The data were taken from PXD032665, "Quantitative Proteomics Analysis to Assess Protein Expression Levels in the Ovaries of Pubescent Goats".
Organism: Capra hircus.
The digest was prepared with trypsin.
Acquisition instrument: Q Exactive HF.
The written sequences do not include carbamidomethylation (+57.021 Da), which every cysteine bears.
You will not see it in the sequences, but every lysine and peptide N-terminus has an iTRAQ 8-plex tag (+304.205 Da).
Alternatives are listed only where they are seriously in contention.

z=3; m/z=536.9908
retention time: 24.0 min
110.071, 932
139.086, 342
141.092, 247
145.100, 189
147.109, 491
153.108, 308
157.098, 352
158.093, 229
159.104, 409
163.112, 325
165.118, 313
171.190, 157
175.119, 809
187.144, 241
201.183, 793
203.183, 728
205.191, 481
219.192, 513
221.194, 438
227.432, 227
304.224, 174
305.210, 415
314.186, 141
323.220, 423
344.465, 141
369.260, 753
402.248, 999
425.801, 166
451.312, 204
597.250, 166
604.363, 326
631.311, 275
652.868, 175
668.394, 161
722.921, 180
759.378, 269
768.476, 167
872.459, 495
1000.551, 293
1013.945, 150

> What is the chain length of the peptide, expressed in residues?
Length: 9 residues.

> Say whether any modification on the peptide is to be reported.
No, none to report.

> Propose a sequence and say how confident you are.
KIQNDAGVR (99%)

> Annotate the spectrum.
{"y(1) +R": 175.12, "y(4) +AGV": 402.25, "y(6) +ND": 631.31, "y(7) +Q": 759.38, "y(8) +I": 872.46, "b(1)++ +K": 369.26, "b(2)++ +I": 425.80, "b(5)++ +QND": 604.36, "b(7)++ +AG": 668.39, "y(1)-NH3": 158.09, "y(3)-NH3": 314.19, "intact tag": 305.21}

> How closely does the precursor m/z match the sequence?
The calculated m/z equals 536.9929; accordingly, the error equals -3.9 ppm.